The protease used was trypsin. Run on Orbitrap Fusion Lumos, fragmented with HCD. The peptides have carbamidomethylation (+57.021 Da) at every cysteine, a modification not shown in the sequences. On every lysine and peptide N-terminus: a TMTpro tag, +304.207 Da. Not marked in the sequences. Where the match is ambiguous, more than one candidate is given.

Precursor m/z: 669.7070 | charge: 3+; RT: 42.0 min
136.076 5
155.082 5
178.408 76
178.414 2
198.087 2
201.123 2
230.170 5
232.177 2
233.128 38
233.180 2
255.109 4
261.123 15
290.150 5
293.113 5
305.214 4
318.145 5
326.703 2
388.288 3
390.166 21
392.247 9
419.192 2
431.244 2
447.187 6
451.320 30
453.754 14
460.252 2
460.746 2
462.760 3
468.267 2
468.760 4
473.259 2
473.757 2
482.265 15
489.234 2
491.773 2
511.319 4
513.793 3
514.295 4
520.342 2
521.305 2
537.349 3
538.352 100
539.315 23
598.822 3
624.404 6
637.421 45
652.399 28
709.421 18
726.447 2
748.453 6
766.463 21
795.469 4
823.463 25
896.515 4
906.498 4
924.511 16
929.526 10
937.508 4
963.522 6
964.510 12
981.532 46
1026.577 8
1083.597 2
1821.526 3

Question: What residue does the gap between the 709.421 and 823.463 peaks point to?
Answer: Measured gap 114.042 versus residue mass 114.043: a match to asparagine (N).

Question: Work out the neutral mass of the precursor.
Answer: The calculation (m/z − 1.00728) × 3 returns 2006.099 Da.

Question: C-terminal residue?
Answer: Lysine, K.

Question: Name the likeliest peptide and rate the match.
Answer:
1. SFIGNTGPYEVSK	0.99

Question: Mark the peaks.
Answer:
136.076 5 immonium Y
155.082 5 internal GP
178.408 76 ?
178.414 2 ?
198.087 2 ?
201.123 2 ?
230.170 5 ?
232.177 2 ?
233.128 38 internal PY-CO
233.180 2 ?
255.109 4 ?
261.123 15 internal PY
290.150 5 ?
293.113 5 internal YE
305.214 4 tag ion
318.145 5 internal GPY
326.703 2 ?
388.288 3 ?
390.166 21 internal PYE
392.247 9 b1
419.192 2 internal TGPY
431.244 2 ?
447.187 6 internal GPYE
451.320 30 y1
453.754 14 ?
460.252 2 ?
460.746 2 ?
462.760 3 ?
468.267 2 ?
468.760 4 ?
473.259 2 ?
473.757 2 ?
482.265 15 ?
489.234 2 internal PYEV
491.773 2 ?
511.319 4 a2
513.793 3 y6^2+
514.295 4 y6^2+ iso1
520.342 2 y2-H2O
521.305 2 b2-H2O
537.349 3 ?
538.352 100 y2
539.315 23 b2
598.822 3 ?
624.404 6 a3
637.421 45 y3
652.399 28 b3
709.421 18 b4
726.447 2 ?
748.453 6 y4-H2O
766.463 21 y4
795.469 4 a5
823.463 25 b5
896.515 4 a6
906.498 4 b6-H2O
924.511 16 b6
929.526 10 y5
937.508 4 ?
963.522 6 b7-H2O
964.510 12 b7-NH3
981.532 46 b7
1026.577 8 y6
1083.597 2 y7
1821.526 3 ?

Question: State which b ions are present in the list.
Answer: b1, b2, b3, b4, b5, b6 and b7.